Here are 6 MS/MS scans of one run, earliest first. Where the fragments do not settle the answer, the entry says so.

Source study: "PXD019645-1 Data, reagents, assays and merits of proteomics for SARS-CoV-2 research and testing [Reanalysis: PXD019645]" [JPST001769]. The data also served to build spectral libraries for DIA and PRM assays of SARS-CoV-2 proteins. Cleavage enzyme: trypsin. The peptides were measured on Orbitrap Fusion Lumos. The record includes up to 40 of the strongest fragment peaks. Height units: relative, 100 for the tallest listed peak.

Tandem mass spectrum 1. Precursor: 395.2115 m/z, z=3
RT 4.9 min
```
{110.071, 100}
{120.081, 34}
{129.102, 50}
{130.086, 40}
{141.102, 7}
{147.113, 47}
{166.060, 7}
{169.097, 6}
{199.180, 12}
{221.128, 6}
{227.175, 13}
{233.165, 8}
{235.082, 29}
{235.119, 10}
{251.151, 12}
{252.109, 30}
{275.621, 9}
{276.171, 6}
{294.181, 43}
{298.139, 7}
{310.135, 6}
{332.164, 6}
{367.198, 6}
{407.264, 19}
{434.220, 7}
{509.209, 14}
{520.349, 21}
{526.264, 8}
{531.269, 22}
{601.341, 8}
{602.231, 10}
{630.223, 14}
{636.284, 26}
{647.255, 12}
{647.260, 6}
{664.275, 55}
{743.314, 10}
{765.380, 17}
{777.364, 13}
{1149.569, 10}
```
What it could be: unidentified

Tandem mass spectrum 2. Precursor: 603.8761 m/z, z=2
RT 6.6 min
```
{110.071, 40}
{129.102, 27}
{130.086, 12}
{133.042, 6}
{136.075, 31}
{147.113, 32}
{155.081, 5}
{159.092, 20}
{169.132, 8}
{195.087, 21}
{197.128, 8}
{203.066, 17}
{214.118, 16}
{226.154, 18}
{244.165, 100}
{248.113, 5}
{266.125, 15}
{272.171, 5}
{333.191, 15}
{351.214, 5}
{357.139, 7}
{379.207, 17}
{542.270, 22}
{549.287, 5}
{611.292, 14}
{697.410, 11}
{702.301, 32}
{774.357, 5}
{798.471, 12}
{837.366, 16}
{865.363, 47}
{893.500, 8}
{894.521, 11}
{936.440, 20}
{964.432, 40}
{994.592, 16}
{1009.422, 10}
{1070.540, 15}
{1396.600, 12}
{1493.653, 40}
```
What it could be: unidentified

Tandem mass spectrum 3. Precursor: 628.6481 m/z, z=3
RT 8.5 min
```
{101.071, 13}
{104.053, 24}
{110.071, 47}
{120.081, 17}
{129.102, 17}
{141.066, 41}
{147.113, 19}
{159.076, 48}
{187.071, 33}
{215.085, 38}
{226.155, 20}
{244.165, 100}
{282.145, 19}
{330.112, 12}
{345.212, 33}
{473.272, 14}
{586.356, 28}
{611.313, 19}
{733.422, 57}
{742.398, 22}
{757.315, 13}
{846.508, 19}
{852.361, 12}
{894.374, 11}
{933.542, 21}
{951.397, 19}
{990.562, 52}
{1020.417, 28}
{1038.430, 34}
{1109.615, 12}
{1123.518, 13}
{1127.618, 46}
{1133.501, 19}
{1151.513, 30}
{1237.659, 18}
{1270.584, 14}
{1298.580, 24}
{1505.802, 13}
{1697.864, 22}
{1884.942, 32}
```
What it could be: unidentified

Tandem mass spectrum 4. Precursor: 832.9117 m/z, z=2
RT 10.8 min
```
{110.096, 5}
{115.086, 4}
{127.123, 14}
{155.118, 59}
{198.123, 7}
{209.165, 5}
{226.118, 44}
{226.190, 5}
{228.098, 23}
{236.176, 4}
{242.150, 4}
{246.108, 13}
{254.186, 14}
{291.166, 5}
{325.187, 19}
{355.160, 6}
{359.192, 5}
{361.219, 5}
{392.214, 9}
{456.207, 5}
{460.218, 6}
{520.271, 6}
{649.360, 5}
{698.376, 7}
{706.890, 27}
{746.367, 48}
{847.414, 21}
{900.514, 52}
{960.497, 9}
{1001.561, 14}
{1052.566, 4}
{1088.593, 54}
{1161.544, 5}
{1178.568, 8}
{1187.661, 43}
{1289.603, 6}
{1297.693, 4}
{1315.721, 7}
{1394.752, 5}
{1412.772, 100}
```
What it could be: not identified

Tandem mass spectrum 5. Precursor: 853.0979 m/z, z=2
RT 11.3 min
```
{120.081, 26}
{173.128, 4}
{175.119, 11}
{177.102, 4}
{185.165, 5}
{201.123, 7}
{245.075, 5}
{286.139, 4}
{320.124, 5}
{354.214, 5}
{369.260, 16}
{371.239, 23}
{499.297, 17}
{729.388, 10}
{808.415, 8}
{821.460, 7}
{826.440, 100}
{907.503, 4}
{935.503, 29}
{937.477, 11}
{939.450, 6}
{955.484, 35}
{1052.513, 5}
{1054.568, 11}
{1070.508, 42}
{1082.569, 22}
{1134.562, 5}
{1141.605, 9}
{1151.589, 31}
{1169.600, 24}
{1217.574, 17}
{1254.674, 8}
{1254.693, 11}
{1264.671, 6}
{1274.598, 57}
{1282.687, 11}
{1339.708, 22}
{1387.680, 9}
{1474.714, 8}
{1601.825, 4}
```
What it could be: unassigned

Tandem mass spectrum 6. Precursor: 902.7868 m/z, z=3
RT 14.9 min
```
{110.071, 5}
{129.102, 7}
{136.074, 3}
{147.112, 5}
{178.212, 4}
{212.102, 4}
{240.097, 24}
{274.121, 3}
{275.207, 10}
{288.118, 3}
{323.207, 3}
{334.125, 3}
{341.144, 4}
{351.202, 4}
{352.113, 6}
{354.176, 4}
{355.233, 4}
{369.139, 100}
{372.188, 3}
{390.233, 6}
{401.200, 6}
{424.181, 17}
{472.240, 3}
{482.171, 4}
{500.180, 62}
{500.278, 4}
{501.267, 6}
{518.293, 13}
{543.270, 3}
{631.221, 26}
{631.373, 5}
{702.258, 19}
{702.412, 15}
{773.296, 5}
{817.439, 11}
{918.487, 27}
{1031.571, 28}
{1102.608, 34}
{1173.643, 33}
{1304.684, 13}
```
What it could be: unidentified